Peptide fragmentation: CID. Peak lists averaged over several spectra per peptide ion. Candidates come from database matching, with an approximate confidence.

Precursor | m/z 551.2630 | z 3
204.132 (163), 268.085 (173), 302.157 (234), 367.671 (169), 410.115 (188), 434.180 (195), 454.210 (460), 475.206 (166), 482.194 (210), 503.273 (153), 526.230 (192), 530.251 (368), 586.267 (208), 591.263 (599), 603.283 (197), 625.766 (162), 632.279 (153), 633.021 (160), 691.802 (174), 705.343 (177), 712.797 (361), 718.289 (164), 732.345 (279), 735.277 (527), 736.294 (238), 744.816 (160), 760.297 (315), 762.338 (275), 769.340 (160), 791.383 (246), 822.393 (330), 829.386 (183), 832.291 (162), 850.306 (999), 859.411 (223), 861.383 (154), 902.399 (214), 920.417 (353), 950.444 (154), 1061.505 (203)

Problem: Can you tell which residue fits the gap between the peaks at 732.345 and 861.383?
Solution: Gap: 129.038 | Match: glutamate (E) | Residue mass: 129.043

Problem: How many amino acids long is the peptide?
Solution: 14 residues long.

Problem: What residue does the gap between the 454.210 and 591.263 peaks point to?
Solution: Gap of 137.053 observed, consistent with residue mass 137.059 for histidine (H).

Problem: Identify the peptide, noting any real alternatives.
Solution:
#1 KVSSNSEESIHFC(+57.02)K, 0.99

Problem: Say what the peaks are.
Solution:
302.16: b6^2
454.21: y3
586.27: b6-NH3
591.26: y4
625.77: y10^2
712.80: y12^2
732.35: b7
744.82: b13-NH3^2
762.34: y13^2
791.38: y6
861.38: b8
902.40: y7-H2O
920.42: y7
1061.51: b10

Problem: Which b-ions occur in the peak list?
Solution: b6, b7, b8 and b10.

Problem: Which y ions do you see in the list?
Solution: y3, y4, y6, y7, y10, y12 and y13.

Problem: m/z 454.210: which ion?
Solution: The peak at m/z 454.210 is the ion y3, which here means the last 3 residues (FCK), charge 1+.